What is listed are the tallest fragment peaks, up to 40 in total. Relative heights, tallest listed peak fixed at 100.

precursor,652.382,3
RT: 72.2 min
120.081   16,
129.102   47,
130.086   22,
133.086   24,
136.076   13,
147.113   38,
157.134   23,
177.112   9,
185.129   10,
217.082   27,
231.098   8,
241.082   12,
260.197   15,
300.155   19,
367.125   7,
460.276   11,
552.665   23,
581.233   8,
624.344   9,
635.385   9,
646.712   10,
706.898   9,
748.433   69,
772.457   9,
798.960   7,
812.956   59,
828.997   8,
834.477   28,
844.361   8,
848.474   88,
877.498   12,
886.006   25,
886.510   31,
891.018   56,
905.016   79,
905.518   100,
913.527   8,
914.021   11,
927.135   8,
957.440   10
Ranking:
1. ALDLITSGRRILADEALK: highly likely, 90%
Modified residues: none; Molecular formula: C85H151N25O27; Explained intensity: 70%; Bond coverage: 6 of 17; Precursor neutral mass: 1954.124 Da; Residues whose order the peaks leave open: A1-L2, L4-D14
Peak annotations:
| m/z | ion |
|---|---|
| 129.102 | y(1)-H2O+ |
| 130.086 | y(1)-NH3+ |
| 147.113 | y(1)+ |
| 157.134 | a(2)+ |
| 185.129 | b(2)+ |
| 260.197 | y(2)+ |
| 300.155 | b(3)+ |
| 460.276 | y(4)+ |
| 552.665 | y(15)+++ |
| 646.712 | p-NH3+++ |
| 706.898 | y(13)-NH3++ |
| 748.433 | b(14)++ |
| 812.956 | b(15)++ |
| 848.474 | b(16)++ |
| 877.498 | y(16)-NH3++ |
| 886.006 | y(16)++ |
| 886.510 | y(16)++ isotope |
| 905.016 | b(17)++ |
| 905.518 | b(17)++ isotope |

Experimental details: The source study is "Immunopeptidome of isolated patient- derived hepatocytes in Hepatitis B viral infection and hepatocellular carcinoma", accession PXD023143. Sample from Homo sapiens. Sample conditions: extract: HLA-I bound peptides (immunoprecipitation). The workflow contained no protease digestion step. Instrument used: Orbitrap Fusion Lumos. Fragmentation used: HCD.